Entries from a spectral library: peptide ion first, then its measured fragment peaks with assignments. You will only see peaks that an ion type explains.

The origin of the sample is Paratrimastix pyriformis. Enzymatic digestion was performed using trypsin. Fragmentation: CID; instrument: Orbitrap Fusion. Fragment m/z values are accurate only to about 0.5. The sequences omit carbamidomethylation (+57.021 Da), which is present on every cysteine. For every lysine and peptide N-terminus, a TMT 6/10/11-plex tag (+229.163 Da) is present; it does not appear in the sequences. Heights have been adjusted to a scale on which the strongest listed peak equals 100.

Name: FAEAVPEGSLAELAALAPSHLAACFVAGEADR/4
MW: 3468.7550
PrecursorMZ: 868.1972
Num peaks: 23
361.20 10 y3
490.25 17 y4
547.21 92 y5
548.21 31 y5 13C
577.22 11 b3
618.25 71 y6
619.29 17 y6 13C
648.24 14 b4
717.35 22 y7
747.40 68 b5
748.34 21 b5 13C
772.61 24 b13^2
808.10 64 b14^2 or y24-18^3
816.49 20 a6
892.91 12 y17^2
899.81 15 b16^2
935.81 100 b17^2
964.24 17 y19^2
974.94 10 b18-18^2
1020.67 10 y20^2
1188.55 29 b22^2
1303.99 11 b24^2
1304.77 16 y26-18^2
Conf.: 0.99

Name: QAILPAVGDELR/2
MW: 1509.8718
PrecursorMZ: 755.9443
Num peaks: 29
288.29 24 y2
330.31 10 a1
358.29 34 b1
401.39 7 a2
417.28 34 y3
429.28 38 b2
514.31 10 a3 or y4-18
542.39 72 b3
543.19 4 b3 13C
589.20 10 y5
627.41 5 a4
655.41 97 b4
656.58 8 b4 13C
688.37 7 y6
734.60 14 b5-18
741.38 4 y7-18
747.18 33 precursor-18^2
823.51 17 b6
839.38 6 y8-17
856.55 100 y8
922.59 16 b7
969.58 56 y9
979.55 4 b8
1082.68 28 y10
1094.72 37 b9
1153.76 48 y11
1154.71 6 y11 13C
1223.76 28 b10
1336.88 8 b11
Conf.: 0.99